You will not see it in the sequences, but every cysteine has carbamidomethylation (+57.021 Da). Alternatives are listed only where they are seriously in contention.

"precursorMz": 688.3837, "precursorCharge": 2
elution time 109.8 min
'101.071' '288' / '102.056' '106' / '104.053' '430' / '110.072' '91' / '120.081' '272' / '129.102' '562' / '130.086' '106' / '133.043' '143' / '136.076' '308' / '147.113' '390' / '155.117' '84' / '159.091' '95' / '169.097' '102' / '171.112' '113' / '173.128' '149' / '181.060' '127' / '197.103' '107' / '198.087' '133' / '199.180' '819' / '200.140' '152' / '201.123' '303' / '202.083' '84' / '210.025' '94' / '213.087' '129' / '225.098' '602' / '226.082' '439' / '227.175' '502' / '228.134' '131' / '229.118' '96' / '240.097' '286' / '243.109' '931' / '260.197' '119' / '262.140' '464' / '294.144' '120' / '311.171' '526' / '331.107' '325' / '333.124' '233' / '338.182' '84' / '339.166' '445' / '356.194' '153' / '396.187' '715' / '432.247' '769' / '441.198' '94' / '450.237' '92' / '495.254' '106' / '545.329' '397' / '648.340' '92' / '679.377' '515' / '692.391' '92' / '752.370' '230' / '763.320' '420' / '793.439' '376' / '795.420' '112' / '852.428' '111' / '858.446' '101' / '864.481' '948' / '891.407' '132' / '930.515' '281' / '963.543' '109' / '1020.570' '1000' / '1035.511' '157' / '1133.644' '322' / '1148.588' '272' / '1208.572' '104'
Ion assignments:
* 147.113 = y1+ +K
* 262.140 = y2+ +D
* 432.247 = y4+ +GL
* 545.329 = y5+ +I
* 692.391 = y6+ +F
* 793.439 = y7+ +T
* 864.481 = y8+ +A
* 963.543 = y9+ +V
* 1020.570 = y10+ +G
* 1133.644 = y11+ +I
* 243.109 = b2+ +QN
* 356.194 = b3+ +I
* 129.102 = y1-H2O+
* 130.086 = y1-NH3+
* 225.098 = b2-H2O+
* 226.082 = b2-NH3+
* 338.182 = b3-H2O+
* 339.166 = b3-NH3+
* 396.187 = b4-NH3+
* 495.254 = b5-NH3+
* 101.071 = a1+
* 679.377 = parent-H2O++
* 171.112 = int(IG)
* 200.140 = int(NI-CO)
* 201.123 = int(LD-CO)
* 228.134 = int(NI)
* 229.118 = int(LD)
* 120.081 = imm F
Candidate: QNIGVATFIGLDK [99%]
PTMs: none
Formula: C62H102N16O19
Mass error: +1.5 ppm
Bonds covered: 10 of 12
Measured neutral mass: 1374.753 Da
Residues the ladder does not order: Q1-N2, G10-L11

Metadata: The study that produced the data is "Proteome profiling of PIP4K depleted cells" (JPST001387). Organism: Homo sapiens. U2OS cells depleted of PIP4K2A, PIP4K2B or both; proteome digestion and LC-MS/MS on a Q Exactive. Experimental condition: strain: U2OS; material: cells. Digestion was done with trypsin. Tandem mass spectra were obtained on Q Exactive.